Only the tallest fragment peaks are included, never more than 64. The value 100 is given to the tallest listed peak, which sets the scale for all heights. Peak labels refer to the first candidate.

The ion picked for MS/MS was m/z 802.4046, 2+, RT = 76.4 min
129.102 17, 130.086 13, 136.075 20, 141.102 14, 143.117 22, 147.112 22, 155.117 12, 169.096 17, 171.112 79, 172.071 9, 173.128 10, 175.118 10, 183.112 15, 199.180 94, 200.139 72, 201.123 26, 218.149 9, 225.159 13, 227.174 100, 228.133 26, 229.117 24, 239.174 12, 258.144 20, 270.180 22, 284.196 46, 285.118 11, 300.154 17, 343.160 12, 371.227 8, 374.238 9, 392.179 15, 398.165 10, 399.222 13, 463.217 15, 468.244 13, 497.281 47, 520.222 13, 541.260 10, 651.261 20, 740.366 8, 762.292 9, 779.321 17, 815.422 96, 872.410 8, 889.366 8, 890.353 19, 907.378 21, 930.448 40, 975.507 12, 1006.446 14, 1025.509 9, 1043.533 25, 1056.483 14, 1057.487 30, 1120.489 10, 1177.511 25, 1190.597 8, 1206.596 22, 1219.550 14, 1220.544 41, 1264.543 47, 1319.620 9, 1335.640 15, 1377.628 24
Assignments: 129.102 y1-H2O, 130.086 y1-NH3, 147.112 y1, 199.180 a2, 227.174 b2, 258.144 y2-H2O, 371.227 int(LLSG), 520.222 y4, 651.261 y5, 762.292 y6-NH3, 779.321 y6, 889.366 y7-H2O, 890.353 y7-NH3, 907.378 y7, 1006.446 y8, 1120.489 y9, 1177.511 y10, 1264.543 y11, 1377.628 y12
Peptide call: LLLSGNVQQMDEEK
Match confidence: confident
Mods: none
Elemental formula: C67H114N18O25S
Theoretical neutral mass: 1602.7923 Da
Precursor error: +1.4 ppm
Explained intensity: 34%
Bonds covered: 10 of 13
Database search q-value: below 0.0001
Residues the ladder does not order: D11-E13

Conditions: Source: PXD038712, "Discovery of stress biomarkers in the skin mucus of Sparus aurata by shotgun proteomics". Sample organism: Sparus aurata. The sample: material: skin mucus; treatment: hypoxia. Proteins were subjected to digestion with trypsin. The mass spectrometer was Q Exactive.